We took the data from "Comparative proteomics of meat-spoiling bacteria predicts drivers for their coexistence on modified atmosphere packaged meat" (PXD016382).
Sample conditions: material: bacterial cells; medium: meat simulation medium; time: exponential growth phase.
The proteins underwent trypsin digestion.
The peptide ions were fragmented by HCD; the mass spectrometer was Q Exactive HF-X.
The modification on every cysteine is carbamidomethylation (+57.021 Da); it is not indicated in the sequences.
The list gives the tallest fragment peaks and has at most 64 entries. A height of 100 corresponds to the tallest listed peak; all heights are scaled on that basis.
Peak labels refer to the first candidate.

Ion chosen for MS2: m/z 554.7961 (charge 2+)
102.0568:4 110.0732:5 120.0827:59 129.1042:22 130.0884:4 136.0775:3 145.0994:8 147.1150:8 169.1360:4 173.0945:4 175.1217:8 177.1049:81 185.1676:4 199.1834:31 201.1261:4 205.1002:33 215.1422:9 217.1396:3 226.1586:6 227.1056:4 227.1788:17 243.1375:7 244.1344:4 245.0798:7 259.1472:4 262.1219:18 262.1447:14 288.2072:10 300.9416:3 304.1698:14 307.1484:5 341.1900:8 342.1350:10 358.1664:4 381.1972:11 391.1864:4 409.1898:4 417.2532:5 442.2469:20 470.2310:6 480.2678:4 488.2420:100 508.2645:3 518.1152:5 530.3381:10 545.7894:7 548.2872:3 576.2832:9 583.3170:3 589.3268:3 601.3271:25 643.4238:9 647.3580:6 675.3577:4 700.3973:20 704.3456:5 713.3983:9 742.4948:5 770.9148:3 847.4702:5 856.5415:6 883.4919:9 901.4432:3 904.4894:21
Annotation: 147.12 is y1 +K | 262.14 is y2 +D | 391.19 is y3 +E | 488.24 is y4 +P | 601.33 is y5 +I | 700.40 is y6 +V | 847.47 is y7 +F | 904.49 is y8 +G | 205.10 is b2 +GF | 262.12 is b3 +G | 409.19 is b4 +F | 508.26 is b5 +V | 129.10 is y1-H2O | 130.09 is y1-NH3 | 244.13 is y2-H2O | 470.23 is y4-H2O | 583.32 is y5-H2O | 177.10 is a2 | 381.20 is a4 | 480.27 is a5 | 545.79 is precursor-H2O(2+) | 227.11 is internal-PE | 245.08 is internal-ED | 304.17 is internal-GFV | 342.14 is internal-PED | 102.06 is immonium E | 120.08 is immonium F
Best candidate: GFGFVIPEDK
Conf.: near certain, 99%
Could also be: none found
Chemical formula: C53H77N11O15 | Monoisotopic mass: 1107.5601 Da | Bond coverage: 8 of 9 | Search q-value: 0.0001 | Protein's organism: Brochothrix thermosphacta | Measured neutral mass: 1107.578 Da
Apparently also in the isolation window: ILLLPKDPNDDKNVIIEIR/4 at m/z 555.33, with 175.12 is y1 | 227.18 is b2 | 288.21 is y2 | 417.25 is y3 | 530.34 is y4 | 643.42 is y5 | 742.49 is y6 | 856.54 is y7